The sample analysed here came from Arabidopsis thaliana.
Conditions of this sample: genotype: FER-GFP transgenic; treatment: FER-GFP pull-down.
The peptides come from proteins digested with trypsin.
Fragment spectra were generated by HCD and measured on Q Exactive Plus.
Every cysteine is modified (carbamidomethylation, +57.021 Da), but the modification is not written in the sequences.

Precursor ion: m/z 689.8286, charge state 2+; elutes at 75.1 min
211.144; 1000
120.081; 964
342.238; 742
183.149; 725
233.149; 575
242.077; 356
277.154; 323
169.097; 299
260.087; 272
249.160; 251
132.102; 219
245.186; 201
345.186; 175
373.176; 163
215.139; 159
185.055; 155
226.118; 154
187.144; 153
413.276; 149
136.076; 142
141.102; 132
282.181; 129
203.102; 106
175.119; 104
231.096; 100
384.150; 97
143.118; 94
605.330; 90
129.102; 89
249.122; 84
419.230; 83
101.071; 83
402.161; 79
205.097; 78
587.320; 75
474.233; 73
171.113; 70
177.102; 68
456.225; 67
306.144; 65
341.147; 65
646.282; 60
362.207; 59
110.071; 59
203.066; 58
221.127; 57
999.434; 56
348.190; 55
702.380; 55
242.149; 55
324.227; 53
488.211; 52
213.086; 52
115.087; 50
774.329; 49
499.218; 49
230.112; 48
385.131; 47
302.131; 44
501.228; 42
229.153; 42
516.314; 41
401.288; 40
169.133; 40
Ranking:
1) DSGLQTGDPAGFTL (99%)
Elemental formula: C59H91N15O23; Theoretical neutral mass: 1377.6412 Da; Cleavages seen: 7 of 13; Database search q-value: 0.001; Peptide ends: one end was not made by the enzyme; Residues the ladder does not order: D1-S2, L4-Q5, T6-D8, P9-G11
Fragment annotation:
211.144; 1000 <?>
120.081; 964 <immonium F>
342.238; 742 <?>
183.149; 725 <?>
233.149; 575 <y2>
242.077; 356 <b3-H2O>
277.154; 323 <?>
169.097; 299 <?>
260.087; 272 <b3>
249.160; 251 <?>
132.102; 219 <y1>
245.186; 201 <?>
345.186; 175 <?>
373.176; 163 <?>
215.139; 159 <y2-H2O>
185.055; 155 <b2-H2O>
226.118; 154 <internal PAG>
187.144; 153 <?>
413.276; 149 <?>
136.076; 142 <?>
141.102; 132 <?>
282.181; 129 <?>
203.102; 106 <?>
175.119; 104 <?>
231.096; 100 <?>
384.150; 97 <?>
143.118; 94 <?>
605.330; 90 <y6>
129.102; 89 <?>
249.122; 84 <?>
419.230; 83 <y4-H2O>
101.071; 83 <immonium Q>
402.161; 79 <internal QTGD>
205.097; 78 <?>
587.320; 75 <y6-H2O>
474.233; 73 <internal PAGFT>
171.113; 70 <?>
177.102; 68 <?>
456.225; 67 <?>
306.144; 65 <internal GFT>
341.147; 65 <internal GDPA>
646.282; 60 <?>
362.207; 59 <y3-H2O>
110.071; 59 <?>
203.066; 58 <b2>
221.127; 57 <?>
999.434; 56 <b11>
348.190; 55 <?>
702.380; 55 <?>
242.149; 55 <?>
324.227; 53 <?>
488.211; 52 <?>
213.086; 52 <?>
115.087; 50 <?>
774.329; 49 <b8>
499.218; 49 <?>
230.112; 48 <?>
385.131; 47 <?>
302.131; 44 <?>
501.228; 42 <b5>
229.153; 42 <?>
516.314; 41 <?>
401.288; 40 <?>
169.133; 40 <?>